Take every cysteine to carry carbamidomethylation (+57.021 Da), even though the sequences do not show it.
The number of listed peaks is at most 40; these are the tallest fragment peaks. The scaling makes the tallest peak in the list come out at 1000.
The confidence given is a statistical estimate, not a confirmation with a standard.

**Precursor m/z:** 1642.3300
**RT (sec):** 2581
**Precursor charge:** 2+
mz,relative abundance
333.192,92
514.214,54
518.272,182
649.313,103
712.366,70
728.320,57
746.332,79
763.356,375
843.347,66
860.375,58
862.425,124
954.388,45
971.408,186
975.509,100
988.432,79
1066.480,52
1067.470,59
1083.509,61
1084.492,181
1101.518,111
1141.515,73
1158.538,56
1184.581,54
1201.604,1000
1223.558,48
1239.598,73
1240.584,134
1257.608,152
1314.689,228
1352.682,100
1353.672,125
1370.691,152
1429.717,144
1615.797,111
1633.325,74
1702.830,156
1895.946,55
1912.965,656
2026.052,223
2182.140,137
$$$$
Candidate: QDSLSSQNQLGVLPLSWDIPELVNMGQWK selected as M+1
Confidence in the match: probable, 90%
Other possibilities: none found
Modified residues: none | Backbone bonds with an ion: 18 of 28 | Taxon: Homo sapiens | Measured neutral mass: 3282.645 Da (M+1 peak) | Order not fixed by the main ion series: Q1-Q7, P14-L15, P20-E21, G26-Q27, W28-K29
Peak identities: 333.192 [y2]; 518.272 [y4]; 649.313 [y5]; 763.356 [y6]; 862.425 [y7]; 975.509 [y8]; 1201.604 [y10]; 1314.689 [y11]; 1429.717 [y12]; 1615.797 [y13]; 1702.830 [y14]; 1912.965 [y16]; 2026.052 [y17]; 2182.140 [y19]; 746.332 [b7]; 860.375 [b8]; 988.432 [b9]; 1101.518 [b10]; 1158.538 [b11]; 1257.608 [b12]; 1370.691 [b13]; 1184.581 [y10-NH3]; 1895.946 [y16-NH3]; 514.214 [b5-NH3]; 728.320 [b7-H2O]; 843.347 [b8-NH3]; 971.408 [b9-NH3]; 1083.509 [b10-H2O]; 1084.492 [b10-NH3]; 1141.515 [b11-NH3]; 1239.598 [b12-H2O]; 1240.584 [b12-NH3]; 1352.682 [b13-H2O]; 1353.672 [b13-NH3]; 1633.325 [prec-NH3²⁺]; 712.366 [internal-PLSWDI]

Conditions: The sample derives from Homo sapiens. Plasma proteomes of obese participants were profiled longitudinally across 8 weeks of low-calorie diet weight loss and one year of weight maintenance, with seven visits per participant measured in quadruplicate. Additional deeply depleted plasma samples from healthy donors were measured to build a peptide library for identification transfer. Proteolysis: trypsin. The fragments were produced by HCD.